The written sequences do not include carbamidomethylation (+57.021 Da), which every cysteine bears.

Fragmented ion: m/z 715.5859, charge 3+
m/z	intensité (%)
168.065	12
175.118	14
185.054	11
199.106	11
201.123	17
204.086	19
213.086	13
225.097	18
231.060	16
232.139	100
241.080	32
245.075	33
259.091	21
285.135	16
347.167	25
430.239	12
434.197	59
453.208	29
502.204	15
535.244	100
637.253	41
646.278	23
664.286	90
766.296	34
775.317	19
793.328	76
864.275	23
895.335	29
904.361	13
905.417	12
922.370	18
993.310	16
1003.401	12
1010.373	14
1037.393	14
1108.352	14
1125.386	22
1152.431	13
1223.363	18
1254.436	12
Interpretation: HSLDS(ph)DEEDDEEETSDGR
Conf.: near certain
Modifications: phosphorylation on S5 | Formula: C78H118N23O46P | Calculated mass: 2143.7339 Da | Mass error: +0.9 ppm | Matched intensity: 88% | Bond coverage: 13 of 17 | Neutral mass: 2143.736 Da | Residues whose order the peaks leave open: H1-S2, L3-D4, S5-E7
Fragment ions: y1+ at 175.118 | internal-SL at 201.123 | b2+ at 225.097 | internal-DD at 231.060 | y2+ at 232.139 | internal-EE-H2O at 241.080 | internal-DE at 245.075 | internal-EE at 259.091 | y3+ at 347.167 | y4+ at 434.197 | b4+ at 453.208 | y5+ at 535.244 | b6-H3PO4+ at 637.253 | y6-H2O+ at 646.278 | y6+ at 664.286 | b7-H3PO4+ at 766.296 | y7-H2O+ at 775.317 | y7+ at 793.328 | b7+ at 864.275 | b8-H3PO4+ at 895.335 | y8-H2O+ at 904.361 | y8+ at 922.370 | b8+ at 993.310 | b9-H3PO4+ at 1010.373 | y9+ at 1037.393 | b9+ at 1108.352 | b10-H3PO4+ at 1125.386 | y10+ at 1152.431 | b10+ at 1223.363 | b11-H3PO4+ at 1254.436

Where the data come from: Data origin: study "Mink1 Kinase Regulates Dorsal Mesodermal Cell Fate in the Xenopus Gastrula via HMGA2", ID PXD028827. The sample is from Xenopus tropicalis. Recorded for this sample: material: whole embryo lysate, soluble fraction; genotype: mink1 crispant; treatment: Cas9 with mink1 sgRNA injection; time: stage 12. MS/MS acquired on LTQ Orbitrap Elite.